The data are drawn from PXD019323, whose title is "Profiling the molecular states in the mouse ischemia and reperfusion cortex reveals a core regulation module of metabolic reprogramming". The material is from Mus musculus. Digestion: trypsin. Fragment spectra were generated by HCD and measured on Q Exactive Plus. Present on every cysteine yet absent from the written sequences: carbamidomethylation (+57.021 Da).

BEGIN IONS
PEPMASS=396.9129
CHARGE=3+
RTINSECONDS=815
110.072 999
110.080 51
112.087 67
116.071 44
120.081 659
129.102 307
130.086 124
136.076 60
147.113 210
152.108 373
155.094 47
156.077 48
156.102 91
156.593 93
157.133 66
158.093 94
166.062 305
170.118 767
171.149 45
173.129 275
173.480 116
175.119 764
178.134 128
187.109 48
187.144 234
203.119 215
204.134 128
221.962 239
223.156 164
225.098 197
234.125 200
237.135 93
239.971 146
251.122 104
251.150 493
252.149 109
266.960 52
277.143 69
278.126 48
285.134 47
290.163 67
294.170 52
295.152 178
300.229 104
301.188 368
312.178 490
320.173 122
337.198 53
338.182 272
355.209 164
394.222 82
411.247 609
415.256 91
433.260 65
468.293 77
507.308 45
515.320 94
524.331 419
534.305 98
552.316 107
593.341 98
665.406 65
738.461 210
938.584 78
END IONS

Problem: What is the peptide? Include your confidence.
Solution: LHSLK(+86.04)IVHR [highly likely]

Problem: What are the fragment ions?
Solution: 175.119 -> y1, 312.178 -> y2, 156.593 -> y2^2+, 411.247 -> y3, 524.331 -> y4, 738.461 -> y5, 938.584 -> y7, 251.150 -> b2, 338.182 -> b3, 158.093 -> y1-NH3, 294.170 -> y2-H2O, 295.152 -> y2-NH3, 394.222 -> y3-NH3, 507.308 -> y4-NH3, 320.173 -> b3-H2O, 433.260 -> b4-H2O, 223.156 -> a2, 225.098 -> int(HS), 237.135 -> int(VH), 415.256 -> int(SLK(+86.04)), 552.316 -> int(HSLK(+86.04)), 110.072 -> imm(H), 112.087 -> imm(R-NH3)

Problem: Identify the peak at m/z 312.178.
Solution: m/z 312.178 is y2: the last 2 residues (HR), charge 1+.

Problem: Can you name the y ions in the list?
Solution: y1, y2, y3, y4, y5 and y7.